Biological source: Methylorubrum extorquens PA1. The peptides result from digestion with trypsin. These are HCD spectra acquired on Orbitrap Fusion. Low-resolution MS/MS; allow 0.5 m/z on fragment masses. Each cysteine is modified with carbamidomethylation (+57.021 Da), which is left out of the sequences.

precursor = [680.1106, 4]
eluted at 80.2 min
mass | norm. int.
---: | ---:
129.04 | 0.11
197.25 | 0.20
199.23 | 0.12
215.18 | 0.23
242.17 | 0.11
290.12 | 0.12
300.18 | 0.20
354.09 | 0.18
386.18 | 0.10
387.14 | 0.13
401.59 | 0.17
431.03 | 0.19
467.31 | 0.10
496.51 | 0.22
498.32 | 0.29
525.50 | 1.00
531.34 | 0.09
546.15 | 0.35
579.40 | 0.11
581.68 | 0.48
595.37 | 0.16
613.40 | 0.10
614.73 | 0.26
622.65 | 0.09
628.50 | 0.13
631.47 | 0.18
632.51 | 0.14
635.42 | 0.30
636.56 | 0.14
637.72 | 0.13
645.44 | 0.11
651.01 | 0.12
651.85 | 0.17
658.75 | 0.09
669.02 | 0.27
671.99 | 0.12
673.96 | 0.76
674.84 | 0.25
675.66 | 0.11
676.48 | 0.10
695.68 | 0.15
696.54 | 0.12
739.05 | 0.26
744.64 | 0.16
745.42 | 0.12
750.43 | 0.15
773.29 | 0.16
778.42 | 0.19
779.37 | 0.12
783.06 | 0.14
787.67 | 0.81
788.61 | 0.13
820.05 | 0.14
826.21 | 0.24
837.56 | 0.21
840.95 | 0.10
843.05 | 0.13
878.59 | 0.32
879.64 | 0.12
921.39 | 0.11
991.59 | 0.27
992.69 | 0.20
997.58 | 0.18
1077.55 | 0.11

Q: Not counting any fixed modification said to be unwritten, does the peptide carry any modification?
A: No.

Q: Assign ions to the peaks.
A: 215.18 = a2, 354.09 = b3-H2O, 467.31 = b4-H2O, 496.51 = y8(2+), 498.32 = y4, 525.50 = y14(3+), 546.15 = y9(2+), 581.68 = y10(2+), 595.37 = b5-H2O, 613.40 = b5, 635.42 = y5, 636.56 = y5 iso1, 695.68 = y12(2+), 739.05 = y13(2+), 750.43 = y6, 783.06 = y20(3+), 787.67 = y14(2+), 837.56 = b7-H2O, 878.59 = y7, 879.64 = y7 iso1, 991.59 = y8, 992.69 = y8 iso1, 997.58 = b8-H2O

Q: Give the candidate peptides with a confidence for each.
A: EIELKLECEPSDLAVLQDHPLLR
How sure: near certain, 99%

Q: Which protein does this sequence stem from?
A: CYTH and CHAD domain-containing protein (KEC54_17085, A0AAX3WC75), residues 6 to 28; it is shared, with other genes numbering 1.